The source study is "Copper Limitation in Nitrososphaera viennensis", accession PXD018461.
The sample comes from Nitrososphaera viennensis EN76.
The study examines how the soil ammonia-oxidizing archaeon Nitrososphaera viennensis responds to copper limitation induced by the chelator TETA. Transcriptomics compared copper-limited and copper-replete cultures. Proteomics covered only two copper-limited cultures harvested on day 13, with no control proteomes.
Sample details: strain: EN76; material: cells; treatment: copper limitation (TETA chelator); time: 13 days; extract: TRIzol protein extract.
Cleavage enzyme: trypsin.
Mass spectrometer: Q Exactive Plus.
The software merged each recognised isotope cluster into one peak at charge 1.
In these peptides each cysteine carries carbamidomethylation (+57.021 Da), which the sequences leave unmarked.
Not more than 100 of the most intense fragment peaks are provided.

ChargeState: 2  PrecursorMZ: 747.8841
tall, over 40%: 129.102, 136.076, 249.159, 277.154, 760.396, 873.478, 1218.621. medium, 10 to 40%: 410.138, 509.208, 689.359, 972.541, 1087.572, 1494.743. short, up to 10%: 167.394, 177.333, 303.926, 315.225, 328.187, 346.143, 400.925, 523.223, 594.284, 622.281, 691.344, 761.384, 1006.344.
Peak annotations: y6 at 689.359; y7 +A at 760.396; y8 +I at 873.478; y9 +V at 972.541; y10 +D at 1087.572; y11 +M at 1218.621; y12^2 +Y at 691.344; b2 +IY at 277.154; b4 +MD at 523.223; y1-H2O at 129.102; a2 at 249.159; int. DVI at 328.187; int. MDV at 346.143; int. YMD at 410.138; int. YMDV at 509.208; immonium Y at 136.076
Peptide: IYMDVIAAEREGK
Probability correct: 99%
Other contenders: none close
Calculated mass: 1493.7548 Da
Mass error: -0.8 ppm
Explained intensity: 90%
Backbone bonds with an ion: 7 of 12
Precursor neutral mass: 1493.754 Da
Residues the ladder does not order: A8-K13